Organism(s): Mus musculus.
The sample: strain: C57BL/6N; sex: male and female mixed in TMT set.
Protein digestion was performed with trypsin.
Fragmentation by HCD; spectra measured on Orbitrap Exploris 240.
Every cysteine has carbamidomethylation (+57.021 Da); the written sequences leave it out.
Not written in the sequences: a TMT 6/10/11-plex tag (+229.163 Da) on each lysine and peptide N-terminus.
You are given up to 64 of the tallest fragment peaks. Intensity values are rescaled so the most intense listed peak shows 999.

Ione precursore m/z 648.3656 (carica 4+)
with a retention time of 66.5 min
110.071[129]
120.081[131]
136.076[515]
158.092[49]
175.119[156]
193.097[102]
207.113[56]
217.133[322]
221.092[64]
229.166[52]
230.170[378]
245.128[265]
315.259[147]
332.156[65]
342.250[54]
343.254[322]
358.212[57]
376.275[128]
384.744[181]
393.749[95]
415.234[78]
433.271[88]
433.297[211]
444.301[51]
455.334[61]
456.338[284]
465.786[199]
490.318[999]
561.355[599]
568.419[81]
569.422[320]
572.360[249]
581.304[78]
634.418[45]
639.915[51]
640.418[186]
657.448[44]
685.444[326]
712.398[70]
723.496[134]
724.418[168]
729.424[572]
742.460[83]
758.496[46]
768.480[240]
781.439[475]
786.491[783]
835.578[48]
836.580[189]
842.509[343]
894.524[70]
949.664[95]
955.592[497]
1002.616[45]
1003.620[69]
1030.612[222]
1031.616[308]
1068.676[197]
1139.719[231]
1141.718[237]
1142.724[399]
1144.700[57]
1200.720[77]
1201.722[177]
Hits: {"DLKDPHSSAFLNLIGYVSR": "possible, 60%"}
Neutral mass: 2589.433 Da
Identified fragments:
136.08 Imm-Y
230.17 whole tag
245.13 y2-NH3
465.79 b4++
175.12 y1
120.08 Imm-F
110.07 Imm-H
581.30 y5
158.09 y1-NH3